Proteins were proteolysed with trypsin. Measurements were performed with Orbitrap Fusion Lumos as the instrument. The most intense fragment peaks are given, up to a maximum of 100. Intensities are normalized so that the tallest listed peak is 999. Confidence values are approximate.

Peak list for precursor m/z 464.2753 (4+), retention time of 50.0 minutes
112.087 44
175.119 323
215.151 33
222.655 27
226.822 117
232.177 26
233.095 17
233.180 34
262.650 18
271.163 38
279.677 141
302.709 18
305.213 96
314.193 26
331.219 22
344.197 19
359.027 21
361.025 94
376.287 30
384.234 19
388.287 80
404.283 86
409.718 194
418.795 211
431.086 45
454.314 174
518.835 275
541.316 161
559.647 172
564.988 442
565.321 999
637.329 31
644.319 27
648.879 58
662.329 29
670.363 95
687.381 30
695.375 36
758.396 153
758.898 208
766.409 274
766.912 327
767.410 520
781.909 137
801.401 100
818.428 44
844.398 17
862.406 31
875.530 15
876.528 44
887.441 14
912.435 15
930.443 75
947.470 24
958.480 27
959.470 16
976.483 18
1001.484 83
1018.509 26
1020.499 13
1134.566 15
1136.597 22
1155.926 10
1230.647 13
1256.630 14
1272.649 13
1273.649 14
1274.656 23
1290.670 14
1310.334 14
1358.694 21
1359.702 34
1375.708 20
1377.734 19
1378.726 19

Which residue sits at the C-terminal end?
Residue: arginine (R).

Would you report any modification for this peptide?
Yes. Reportable: a TMTpro tag on the N-terminus and a TMTpro tag on K2.

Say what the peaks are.
- y1 +R, 175.119
- y2 +R, 331.219
- y3++ +L, 222.655
- y4++ +N, 279.677
- y5++ +E, 344.197
- y6 +M, 818.428
- y6++, 409.718
- y7 +E, 947.470
- y8 +A, 1018.509
- b1 +(tmtpro)-V, 404.283
- b2++ +K(tmtpro), 418.795
- b3++ +A, 454.314
- b4++ +E, 518.835
- b6++ +ME, 648.879
- y2-NH3, 314.193
- y4-NH3, 541.316
- y4-NH3++, 271.163
- y5-NH3, 670.363
- y6-NH3, 801.401
- y7-NH3, 930.443
- y8-NH3, 1001.484
- a1, 376.287
- internal-NLR, 384.234
- R-NH3 immonium, 112.087
- intact tag, 305.213

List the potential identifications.
(tmtpro)-VK(tmtpro)AEMENLRR
How sure: very high

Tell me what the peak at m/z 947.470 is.
The ion y7 accounts for m/z 947.470: the last 7 residues (EMENLRR), charge 1+.